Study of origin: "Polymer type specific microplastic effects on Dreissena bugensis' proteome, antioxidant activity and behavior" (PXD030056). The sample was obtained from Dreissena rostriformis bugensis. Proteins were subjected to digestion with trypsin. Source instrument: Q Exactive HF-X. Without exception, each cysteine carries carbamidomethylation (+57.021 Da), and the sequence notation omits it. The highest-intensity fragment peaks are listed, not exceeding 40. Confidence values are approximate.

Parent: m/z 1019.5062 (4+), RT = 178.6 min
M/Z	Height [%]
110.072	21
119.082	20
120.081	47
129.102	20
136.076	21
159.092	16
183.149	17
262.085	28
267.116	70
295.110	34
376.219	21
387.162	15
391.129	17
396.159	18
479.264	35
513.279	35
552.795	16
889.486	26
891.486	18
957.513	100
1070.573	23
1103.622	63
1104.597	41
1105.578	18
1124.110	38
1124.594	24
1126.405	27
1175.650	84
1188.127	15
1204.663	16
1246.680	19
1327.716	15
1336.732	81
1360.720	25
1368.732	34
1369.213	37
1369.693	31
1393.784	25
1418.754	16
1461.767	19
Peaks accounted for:
  376.219 y3 +TQK
  513.279 y4 +H
  957.513 y8
  479.264 y8++
  1104.597 y9 +F
  552.795 y9++
  1461.767 y12 +PFL
  1070.573 y17++
  1175.650 y19++ +PI
  1368.732 y23++
  295.110 b2 +MY
  396.159 b3 +T
  1126.405 b9
  129.102 y1-H2O
  267.116 a2
  387.162 int(GNNT)
  110.072 imm(H)
  120.081 imm(F)
  136.076 imm(Y)
  159.092 imm(W)
Candidate: MYTEEGNWDIVGNNTPIFFIRDPFLFPSFIHTQK with an M+1 precursor (0.30); alternatively MYTEEGNWDIVGN[+0.9840]NTPIFFIRDPFLFPSFIHTQK (0.30); alternatively MYTEEGNWDIVGNN[+0.9840]TPIFFIRDPFLFPSFIHTQK (0.25)